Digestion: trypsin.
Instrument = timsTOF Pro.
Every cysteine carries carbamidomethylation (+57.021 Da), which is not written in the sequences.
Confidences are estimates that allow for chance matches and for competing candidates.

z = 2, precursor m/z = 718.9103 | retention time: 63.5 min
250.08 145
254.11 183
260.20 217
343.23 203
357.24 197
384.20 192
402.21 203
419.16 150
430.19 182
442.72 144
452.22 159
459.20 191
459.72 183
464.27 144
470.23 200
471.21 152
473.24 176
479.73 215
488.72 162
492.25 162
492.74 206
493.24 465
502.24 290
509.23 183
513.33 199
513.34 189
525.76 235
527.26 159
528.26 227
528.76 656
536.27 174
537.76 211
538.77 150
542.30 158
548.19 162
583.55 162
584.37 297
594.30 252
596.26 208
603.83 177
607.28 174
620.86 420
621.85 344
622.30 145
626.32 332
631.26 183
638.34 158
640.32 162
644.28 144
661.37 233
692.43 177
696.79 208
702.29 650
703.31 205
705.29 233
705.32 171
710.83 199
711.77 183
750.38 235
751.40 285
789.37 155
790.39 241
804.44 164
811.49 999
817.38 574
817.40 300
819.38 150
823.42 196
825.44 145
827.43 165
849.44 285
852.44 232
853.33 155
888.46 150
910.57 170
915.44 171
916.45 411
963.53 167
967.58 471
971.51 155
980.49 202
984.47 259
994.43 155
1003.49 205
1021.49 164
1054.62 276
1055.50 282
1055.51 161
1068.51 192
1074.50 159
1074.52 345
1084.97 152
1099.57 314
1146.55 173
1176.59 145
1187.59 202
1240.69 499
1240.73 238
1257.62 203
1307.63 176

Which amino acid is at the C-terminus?
K = lysine.

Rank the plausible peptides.
PVWSGVNIAGVPLK, near certain

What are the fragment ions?
y2 = 260.20 | y3 = 357.24 | b4-18 = 452.22 | b4 = 470.23 | y5 = 513.34 | b5 = 527.26 | y6 = 584.37 | y12^2 = 620.86 | b6 = 626.32 | y13-18^2 = 661.37 | y8 = 811.49 | y9 = 910.57 | y10 = 967.58 | y11 = 1054.62 | y12 = 1240.69

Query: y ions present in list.
y2, y3, y5, y6, y8, y9, y10, y11 and y12.

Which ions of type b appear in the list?
b4, b5 and b6.